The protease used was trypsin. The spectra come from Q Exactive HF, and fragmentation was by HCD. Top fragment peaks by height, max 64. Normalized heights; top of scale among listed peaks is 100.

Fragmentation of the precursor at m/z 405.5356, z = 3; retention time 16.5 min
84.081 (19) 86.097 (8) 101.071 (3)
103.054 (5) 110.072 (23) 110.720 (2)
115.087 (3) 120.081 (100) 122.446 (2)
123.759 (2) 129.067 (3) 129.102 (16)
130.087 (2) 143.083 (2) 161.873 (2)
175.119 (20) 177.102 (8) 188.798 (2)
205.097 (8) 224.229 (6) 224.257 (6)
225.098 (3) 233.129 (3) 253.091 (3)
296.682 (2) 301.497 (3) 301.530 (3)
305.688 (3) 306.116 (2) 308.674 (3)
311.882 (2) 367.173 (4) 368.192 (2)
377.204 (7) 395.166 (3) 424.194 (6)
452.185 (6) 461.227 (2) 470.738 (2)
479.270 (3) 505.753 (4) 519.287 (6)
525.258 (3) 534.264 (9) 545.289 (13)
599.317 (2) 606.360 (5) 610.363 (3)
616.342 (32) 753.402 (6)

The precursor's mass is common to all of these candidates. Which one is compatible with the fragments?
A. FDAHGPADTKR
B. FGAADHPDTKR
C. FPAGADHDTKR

Option B, FGAADHPDTKR. Counting the matched b and y ions gives 3 for A, 9 for B and 3 for C.

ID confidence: 0.99
Peaks accounted for: 84.081 [imm. K-NH3]; 101.071 [internal GA-CO]; 110.072 [imm. H]; 115.087 [internal AA-CO]; 120.081 [imm. F]; 129.067 [internal GA]; 143.083 [internal AA]; 175.119 [y1]; 177.102 [a2]; 205.097 [b2]; 225.098 [internal DH-CO]; 253.091 [internal DH]; 308.674 [y5++]; 377.204 [y6++]; 395.166 [internal AADH]; 461.227 [y8-H2O++]; 505.753 [y9++]; 519.287 [y4]; 525.258 [y10-H2O++]; 534.264 [y10++]; 599.317 [y5-NH3]; 616.342 [y5]; 753.402 [y6]